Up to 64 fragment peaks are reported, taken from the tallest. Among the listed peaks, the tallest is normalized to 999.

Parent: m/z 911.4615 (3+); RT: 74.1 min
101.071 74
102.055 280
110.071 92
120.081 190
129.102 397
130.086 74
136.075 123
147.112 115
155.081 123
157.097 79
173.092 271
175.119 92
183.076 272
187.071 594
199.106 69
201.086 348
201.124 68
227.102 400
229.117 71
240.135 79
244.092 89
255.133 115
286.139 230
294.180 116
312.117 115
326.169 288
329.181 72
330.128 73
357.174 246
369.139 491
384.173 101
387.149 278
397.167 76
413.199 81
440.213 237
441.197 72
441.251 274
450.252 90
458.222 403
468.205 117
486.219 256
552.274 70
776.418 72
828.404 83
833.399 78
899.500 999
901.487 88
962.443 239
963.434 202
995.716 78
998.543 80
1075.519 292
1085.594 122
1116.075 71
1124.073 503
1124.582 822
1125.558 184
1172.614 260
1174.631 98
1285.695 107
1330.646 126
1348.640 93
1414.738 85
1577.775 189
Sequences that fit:
#1 EAEGVPEVSEKYEISSVPTFLFFK (confidence 99%)
PTMs: none | Elemental formula: C128H190N26O40 | Calculated mass: 2731.3633 Da | Precursor mass error: -0.2 ppm | Intensity explained: 74% | Protein match: Glutaredoxin-3 (GLRX3, O76003) | Observed mass: 2731.363 Da
Assigned peaks:
101.071 74 none
102.055 280 a1
110.071 92 none
120.081 190 F immonium
129.102 397 y1-H2O
130.086 74 y1-NH3
136.075 123 Y immonium
147.112 115 y1
155.081 123 none
157.097 79 int(GV)
173.092 271 a2
175.119 92 none
183.076 272 b2-H2O
187.071 594 int(EG)
199.106 69 int(PT)
201.086 348 b2
201.124 68 int(IS)
227.102 400 int(PE)
229.117 71 int(EV)
240.135 79 none
244.092 89 none
255.133 115 none
286.139 230 int(EGV)
294.180 116 y2
312.117 115 b3-H2O
326.169 288 int(VPE)
329.181 72 none
330.128 73 b3
357.174 246 int(AEGV)
369.139 491 b4-H2O
384.173 101 none
387.149 278 b4
397.167 76 none
413.199 81 int(PEVS)
440.213 237 none
441.197 72 none
441.251 274 y3
450.252 90 y7^2+
458.222 403 a5
468.205 117 b5-H2O
486.219 256 b5
552.274 70 none
776.418 72 none
828.404 83 none
833.399 78 none
899.500 999 y7
901.487 88 none
962.443 239 none
963.434 202 none
995.716 78 none
998.543 80 none
1075.519 292 none
1085.594 122 y9
1116.075 71 none
1124.073 503 y19^2+
1124.582 822 y19^2+ 13C
1125.558 184 none
1172.614 260 y10
1174.631 98 none
1285.695 107 y11
1330.646 126 none
1348.640 93 none
1414.738 85 y12
1577.775 189 none

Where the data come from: Species sampled: Homo sapiens. Fragmented by HCD.